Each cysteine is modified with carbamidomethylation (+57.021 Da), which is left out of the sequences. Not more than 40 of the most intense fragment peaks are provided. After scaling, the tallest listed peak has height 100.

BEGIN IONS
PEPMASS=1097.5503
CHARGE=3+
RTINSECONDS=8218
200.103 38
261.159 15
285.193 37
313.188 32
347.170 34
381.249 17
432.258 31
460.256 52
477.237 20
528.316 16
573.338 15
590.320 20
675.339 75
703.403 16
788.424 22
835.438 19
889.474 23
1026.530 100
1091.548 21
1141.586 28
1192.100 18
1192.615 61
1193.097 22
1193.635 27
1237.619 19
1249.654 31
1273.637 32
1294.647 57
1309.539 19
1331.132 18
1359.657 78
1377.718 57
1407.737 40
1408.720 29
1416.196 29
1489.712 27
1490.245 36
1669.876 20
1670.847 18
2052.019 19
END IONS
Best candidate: AGAIFLGDYTTEPLGDYVLGPNHTLPTGGSTR
Confidence: secure, 99%
Precursor error: +1.1 ppm; Bonds covered: 18 of 31; Protein: Histidinol dehydrogenase (hisD, O66976); Species: Aquifex aeolicus; Cleavage: one end was not made by the enzyme; Order taken from the database: A1-A3, T11-E12, P13-D16, Y17-V18, P21-N22, P26-T27, G28-R32
Annotation:
200.103 → b3
261.159 → IF internal
285.193 → a4
313.188 → b4
432.258 → a5
460.256 → b5
477.237 → y5
573.338 → b6
675.339 → y7
788.424 → y8
835.438 → y16 2+
889.474 → y9
1026.530 → y10
1091.548 → p-H2O 3+
1141.586 → y22 2+
1192.100 → y23 2+
1237.619 → y12
1273.637 → y24 2+
1294.647 → y13
1331.132 → y25 2+
1359.657 → y26 2+
1407.737 → y14
1416.196 → y27 2+
1489.712 → y28 2+
1669.876 → y16
2052.019 → y20

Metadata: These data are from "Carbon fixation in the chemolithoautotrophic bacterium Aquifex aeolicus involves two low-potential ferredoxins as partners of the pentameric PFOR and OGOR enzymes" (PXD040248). Taxon: Aquifex aeolicus. Conditions of this sample: strain: VF5; material: cells; medium: SME mineral medium with thiosulfate under H2/CO2; time: late exponential phase; extract: total protein extract (5% SDS), S-Trap digestion. Peptides were generated by digestion with trypsin. The fragmentation method was HCD, and the measurements were made on Q Exactive.